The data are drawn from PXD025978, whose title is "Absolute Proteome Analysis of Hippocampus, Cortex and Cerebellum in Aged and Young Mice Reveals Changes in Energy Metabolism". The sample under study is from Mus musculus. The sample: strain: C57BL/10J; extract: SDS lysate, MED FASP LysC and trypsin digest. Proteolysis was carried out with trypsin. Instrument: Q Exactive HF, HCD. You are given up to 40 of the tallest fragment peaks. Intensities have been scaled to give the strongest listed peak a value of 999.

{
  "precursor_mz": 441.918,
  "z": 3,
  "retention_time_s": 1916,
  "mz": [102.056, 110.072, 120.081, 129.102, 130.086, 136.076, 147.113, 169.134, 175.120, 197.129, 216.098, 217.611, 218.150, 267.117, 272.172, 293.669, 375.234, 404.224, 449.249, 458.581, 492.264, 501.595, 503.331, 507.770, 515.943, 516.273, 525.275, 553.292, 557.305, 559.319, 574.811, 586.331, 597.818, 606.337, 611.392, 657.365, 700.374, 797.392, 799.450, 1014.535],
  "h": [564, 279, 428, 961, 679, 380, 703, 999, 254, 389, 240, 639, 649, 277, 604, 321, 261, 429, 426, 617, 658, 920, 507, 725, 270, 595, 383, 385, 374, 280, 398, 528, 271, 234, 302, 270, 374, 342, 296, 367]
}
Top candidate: IPVSQVNPRDAK, 99%
Explained intensity: 34%; Bond coverage: 8 of 11; From protein: Sodium/potassium-transporting ATPase subunit alpha-3 (Atp1a3, Q6PIC6); Precursor neutral mass: 1322.732 Da; Peptide ends: one end was not made by the enzyme; Residues the ladder does not order: S4-Q5, P8-D10
Fragment ions:
  129.10 y1-H2O
  130.09 y1-NH3
  147.11 y1
  218.15 y2
  293.67 y5++
  404.22 y11+++
  507.77 y9++
  557.31 y10++
  586.33 y5
  700.37 y6
  799.45 y7
  1014.54 y9